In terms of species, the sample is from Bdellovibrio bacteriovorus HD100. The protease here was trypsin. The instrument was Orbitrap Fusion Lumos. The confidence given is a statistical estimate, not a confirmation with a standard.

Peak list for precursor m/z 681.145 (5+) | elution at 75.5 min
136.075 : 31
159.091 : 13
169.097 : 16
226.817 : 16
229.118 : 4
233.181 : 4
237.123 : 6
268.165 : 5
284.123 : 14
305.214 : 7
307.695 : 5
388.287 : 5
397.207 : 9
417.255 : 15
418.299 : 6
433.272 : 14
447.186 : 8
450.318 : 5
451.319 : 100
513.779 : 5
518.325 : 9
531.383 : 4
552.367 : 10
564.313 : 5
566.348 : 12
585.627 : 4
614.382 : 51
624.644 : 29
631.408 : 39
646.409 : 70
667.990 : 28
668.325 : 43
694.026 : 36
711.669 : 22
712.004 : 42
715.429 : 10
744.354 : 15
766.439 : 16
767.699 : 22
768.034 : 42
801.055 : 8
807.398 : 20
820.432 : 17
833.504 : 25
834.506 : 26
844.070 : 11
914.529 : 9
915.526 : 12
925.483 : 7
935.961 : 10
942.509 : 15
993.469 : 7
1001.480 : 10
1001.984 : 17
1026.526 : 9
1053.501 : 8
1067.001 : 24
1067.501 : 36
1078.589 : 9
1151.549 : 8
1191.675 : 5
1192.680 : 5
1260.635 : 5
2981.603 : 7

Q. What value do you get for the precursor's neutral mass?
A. With 1.00728 as the proton mass, (m/z − 1.00728) × 5 = 3400.689 Da.

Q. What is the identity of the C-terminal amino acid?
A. Lysine (K)

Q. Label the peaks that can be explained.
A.
451.32 y1
614.38 y2
307.70 y2^2+
715.43 y3
433.27 b1
564.31 b2
807.40 b4
993.47 b5
935.96 b12^2+
1001.48 b13^2+
667.99 b13^3+
1067.00 b14^2+
711.67 b14^3+
767.70 b16^3+
268.17 PAV internal
397.21 PAVE internal
136.08 imm(Y)
159.09 imm(W)
305.21 whole tag
668.33 b13^3+ M+1
712.00 b14^3+ M+1
768.03 b16^3+ M+1
1001.98 b13^2+ M+1
1067.50 b14^2+ M+1

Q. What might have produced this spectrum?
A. (tmtpro)-QMDQWVELNRHEMMPAVEASTYK(tmtpro) (confident)
Looks chimeric with: (tmtpro)-LLDPPLHEFVPHTDEETK(tmtpro) [z=4] - b2 531.38, y2 552.37, b3 646.41, y5 925.48, y6 1026.53, y8 1260.64